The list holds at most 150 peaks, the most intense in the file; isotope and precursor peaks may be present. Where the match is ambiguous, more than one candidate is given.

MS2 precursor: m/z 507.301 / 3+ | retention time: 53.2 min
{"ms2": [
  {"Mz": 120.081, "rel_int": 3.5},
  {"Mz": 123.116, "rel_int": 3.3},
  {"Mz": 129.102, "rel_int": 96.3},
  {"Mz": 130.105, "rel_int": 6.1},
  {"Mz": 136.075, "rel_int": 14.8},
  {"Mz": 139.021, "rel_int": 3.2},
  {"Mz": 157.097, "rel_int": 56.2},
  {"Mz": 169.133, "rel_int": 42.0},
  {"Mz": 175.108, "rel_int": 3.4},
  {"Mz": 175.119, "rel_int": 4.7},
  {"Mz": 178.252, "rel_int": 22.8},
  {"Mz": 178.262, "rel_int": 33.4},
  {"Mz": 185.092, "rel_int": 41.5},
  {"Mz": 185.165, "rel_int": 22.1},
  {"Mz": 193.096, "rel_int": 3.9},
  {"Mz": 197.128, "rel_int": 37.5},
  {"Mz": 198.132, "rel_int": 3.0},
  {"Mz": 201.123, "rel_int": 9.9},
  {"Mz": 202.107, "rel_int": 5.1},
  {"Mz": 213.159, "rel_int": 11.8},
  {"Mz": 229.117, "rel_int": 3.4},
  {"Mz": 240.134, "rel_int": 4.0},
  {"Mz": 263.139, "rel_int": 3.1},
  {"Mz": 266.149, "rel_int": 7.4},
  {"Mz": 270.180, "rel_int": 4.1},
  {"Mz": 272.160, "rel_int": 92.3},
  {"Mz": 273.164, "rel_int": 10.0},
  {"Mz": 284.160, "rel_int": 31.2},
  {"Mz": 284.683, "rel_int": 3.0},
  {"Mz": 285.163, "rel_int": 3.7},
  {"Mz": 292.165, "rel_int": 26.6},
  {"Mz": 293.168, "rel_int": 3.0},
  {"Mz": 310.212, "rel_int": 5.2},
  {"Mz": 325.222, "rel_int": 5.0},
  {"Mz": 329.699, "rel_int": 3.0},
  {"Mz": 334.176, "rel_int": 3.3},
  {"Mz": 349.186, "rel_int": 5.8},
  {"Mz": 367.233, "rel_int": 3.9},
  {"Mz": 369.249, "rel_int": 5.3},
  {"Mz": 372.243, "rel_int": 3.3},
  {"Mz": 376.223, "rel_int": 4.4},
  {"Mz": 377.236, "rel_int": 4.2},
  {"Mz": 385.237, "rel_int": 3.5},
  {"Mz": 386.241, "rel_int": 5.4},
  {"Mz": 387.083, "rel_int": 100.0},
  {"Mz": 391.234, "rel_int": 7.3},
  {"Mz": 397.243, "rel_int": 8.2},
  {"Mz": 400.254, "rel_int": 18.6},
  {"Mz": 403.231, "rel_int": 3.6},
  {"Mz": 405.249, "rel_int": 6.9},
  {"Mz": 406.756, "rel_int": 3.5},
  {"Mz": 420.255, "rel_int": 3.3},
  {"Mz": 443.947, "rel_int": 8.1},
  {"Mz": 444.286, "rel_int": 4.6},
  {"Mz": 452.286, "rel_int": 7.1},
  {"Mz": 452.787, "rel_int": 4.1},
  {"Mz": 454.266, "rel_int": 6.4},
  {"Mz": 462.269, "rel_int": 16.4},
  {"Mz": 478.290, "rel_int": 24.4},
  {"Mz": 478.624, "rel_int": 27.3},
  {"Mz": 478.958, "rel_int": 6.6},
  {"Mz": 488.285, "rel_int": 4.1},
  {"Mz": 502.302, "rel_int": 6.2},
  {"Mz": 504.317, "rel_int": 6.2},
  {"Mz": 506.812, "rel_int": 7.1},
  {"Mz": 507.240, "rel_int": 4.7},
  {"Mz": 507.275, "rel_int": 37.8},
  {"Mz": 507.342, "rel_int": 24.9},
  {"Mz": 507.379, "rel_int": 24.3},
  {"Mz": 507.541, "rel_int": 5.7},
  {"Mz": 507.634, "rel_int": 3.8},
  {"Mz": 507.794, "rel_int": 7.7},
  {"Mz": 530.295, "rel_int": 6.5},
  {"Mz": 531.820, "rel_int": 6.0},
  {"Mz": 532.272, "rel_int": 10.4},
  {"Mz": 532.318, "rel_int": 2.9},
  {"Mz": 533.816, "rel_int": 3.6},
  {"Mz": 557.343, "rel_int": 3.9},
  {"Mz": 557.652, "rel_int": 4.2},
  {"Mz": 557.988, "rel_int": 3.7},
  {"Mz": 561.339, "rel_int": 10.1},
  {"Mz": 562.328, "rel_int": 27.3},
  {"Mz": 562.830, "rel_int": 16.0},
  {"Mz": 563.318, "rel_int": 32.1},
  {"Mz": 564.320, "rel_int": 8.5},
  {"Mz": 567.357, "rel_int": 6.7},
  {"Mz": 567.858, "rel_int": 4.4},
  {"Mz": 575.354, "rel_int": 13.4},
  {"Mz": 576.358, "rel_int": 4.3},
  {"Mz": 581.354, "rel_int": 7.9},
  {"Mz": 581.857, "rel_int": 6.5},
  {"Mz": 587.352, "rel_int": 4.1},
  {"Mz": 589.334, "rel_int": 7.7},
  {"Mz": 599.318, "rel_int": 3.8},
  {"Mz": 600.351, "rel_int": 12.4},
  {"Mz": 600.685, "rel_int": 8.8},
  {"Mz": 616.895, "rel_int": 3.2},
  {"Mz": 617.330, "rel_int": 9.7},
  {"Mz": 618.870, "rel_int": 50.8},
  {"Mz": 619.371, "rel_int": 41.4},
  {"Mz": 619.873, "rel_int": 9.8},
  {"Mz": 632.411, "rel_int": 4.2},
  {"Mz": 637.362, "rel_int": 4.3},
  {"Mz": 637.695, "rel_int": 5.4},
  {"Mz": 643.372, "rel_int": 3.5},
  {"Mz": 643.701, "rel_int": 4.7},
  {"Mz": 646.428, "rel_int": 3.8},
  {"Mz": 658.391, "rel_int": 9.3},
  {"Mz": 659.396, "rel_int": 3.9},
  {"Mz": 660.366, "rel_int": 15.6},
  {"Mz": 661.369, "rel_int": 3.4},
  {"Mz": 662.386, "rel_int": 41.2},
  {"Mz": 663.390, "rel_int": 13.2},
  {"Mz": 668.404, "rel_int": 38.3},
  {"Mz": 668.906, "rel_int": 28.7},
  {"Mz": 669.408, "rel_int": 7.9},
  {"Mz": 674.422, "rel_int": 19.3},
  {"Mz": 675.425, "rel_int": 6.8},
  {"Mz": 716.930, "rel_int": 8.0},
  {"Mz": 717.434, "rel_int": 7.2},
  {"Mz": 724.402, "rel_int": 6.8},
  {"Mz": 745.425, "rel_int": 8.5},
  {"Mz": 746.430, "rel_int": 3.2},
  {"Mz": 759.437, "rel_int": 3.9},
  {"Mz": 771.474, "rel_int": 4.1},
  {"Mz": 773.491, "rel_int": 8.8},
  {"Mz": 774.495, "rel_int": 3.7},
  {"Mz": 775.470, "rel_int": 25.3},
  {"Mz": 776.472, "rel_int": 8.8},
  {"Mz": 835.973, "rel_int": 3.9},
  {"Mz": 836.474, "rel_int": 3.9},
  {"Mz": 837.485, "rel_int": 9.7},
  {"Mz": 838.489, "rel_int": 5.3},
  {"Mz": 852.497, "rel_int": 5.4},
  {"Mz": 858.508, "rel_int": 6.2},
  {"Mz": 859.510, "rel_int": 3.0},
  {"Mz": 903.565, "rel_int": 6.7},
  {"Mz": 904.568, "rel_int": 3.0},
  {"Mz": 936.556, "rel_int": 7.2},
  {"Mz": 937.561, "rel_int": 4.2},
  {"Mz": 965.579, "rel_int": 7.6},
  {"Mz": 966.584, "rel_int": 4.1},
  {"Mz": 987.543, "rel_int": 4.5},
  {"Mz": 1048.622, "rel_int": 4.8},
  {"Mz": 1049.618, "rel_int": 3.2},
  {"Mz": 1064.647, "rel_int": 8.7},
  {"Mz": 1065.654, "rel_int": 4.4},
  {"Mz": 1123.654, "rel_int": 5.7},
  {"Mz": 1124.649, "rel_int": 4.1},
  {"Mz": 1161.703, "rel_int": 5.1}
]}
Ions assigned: 175.108 is y2 +VG; 272.160 is y3 +P; 400.254 is y4 +K; 563.318 is y5 +Y; 662.386 is y6 +V; 775.470 is y7 +I; 903.565 is y8 +K; 452.286 is y8²⁺; 533.816 is y9²⁺ +Y; 1123.654 is y10 +G; 562.328 is y10²⁺; 618.870 is y11²⁺ +L; 668.404 is y12²⁺ +V; 716.930 is y13²⁺ +P; 478.290 is y13³⁺; 185.092 is b2 +SP; 284.160 is b3 +V; 397.243 is b4 +L; 454.266 is b5 +G; 617.330 is b6 +Y; 745.425 is b7 +K; 858.508 is b8 +I; 266.149 is b3-H2O; 599.318 is b6-H2O; 157.097 is a2; 369.249 is a4; 589.334 is a6; 270.180 is int(VLG); 310.212 is int(PVL); 325.222 is int(KPV); 334.176 is int(LGY); 349.186 is int(GYK); 367.233 is int(PVLG); 376.223 is int(IVY); 391.234 is int(VYK); 405.249 is int(YKI); 462.269 is int(LGYK); 488.285 is int(VYKP); 504.317 is int(YKIV); 530.295 is int(PVLGY); 658.391 is int(PVLGYK); 136.075 is Y immonium; 273.164 is y3 M+1; 285.163 is b3 M+1; 452.787 is y8²⁺ M+1; 478.624 is y13³⁺ M+1; 478.958 is y13³⁺ M+2; 562.830 is y10²⁺ M+1; 564.320 is y5 M+1; 619.371 is y11²⁺ M+1; 619.873 is y11²⁺ M+2; 659.396 is int(PVLGYK) M+1; 663.390 is y6 M+1; 668.906 is y12²⁺ M+1; 669.408 is y12²⁺ M+2; 717.434 is y13²⁺ M+1; 746.430 is b7 M+1; 776.472 is y7 M+1; 859.510 is b8 M+1; 904.568 is y8 M+1; 1124.649 is y10 M+1
Top candidate: SPVLGYKIVYKPVG
Probability correct: 99%
Could also be: none in contention
Modified residues: none; Elemental formula: C74H118N16O18; Monoisotopic mass: 1518.8810 Da; Bond coverage: 12 of 13; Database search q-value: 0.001; Protein: Collagen alpha-1(XII) chain (COL12A1, Q99715); Protein positions: 2141-2154; Measured neutral mass: 1518.881 Da; Order not shown by the fragments: V13-G14
Likely co-fragmented peptide: VEKGTQGKIVDLVKELDR, charge 4, m/z 507.54; its peaks: 175.119 is y1; 229.117 is b2; 403.231 is y3; 532.272 is y4; 660.366 is y5; 759.437 is y6; 987.543 is y8

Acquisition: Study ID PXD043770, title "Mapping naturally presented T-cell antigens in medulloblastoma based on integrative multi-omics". The sample was obtained from Homo sapiens. Recorded for this sample: material: brain tumor tissue; clinical group: medulloblastoma; extract: HLA class II immunoprecipitation (Tü39 and L243). Peptides analyzed as is, no protease digest. Fragmentation by HCD; spectra measured on Orbitrap Fusion Lumos.